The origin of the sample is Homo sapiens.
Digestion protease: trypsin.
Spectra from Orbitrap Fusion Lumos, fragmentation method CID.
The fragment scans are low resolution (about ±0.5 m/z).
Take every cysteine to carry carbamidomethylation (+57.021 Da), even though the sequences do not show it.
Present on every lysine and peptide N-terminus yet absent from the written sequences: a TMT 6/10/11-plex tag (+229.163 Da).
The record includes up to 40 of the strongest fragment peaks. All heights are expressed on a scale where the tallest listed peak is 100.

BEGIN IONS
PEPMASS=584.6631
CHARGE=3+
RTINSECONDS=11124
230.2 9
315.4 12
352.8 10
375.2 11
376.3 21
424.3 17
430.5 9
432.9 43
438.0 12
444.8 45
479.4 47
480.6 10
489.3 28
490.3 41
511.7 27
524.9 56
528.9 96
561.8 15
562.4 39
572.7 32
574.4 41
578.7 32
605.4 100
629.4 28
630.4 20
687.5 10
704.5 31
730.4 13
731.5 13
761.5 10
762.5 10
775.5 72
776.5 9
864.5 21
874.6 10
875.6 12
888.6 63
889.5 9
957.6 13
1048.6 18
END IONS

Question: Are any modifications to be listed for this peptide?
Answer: Nope.

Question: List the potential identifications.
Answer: FDLGIICVDNK
Certainty: 99%

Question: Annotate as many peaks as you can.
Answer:
  352.8 y4^2+
  376.3 y1
  432.9 y5^2+
  444.8 b6^2+
  489.3 y6^2+
  490.3 y2
  524.9 b7^2+
  574.4 y8^2+ or b8^2+
  578.7 precursor-H2O^3+
  605.4 y3 or b3
  687.5 y4-NH3
  704.5 y4
  775.5 b5
  776.5 b5 iso1
  864.5 y5
  888.6 b6
  889.5 b6 iso1
  1048.6 b7

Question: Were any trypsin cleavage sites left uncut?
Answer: There are none.

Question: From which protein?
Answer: Endoribonuclease YbeY (YBEY, P58557), residues 35 to 45.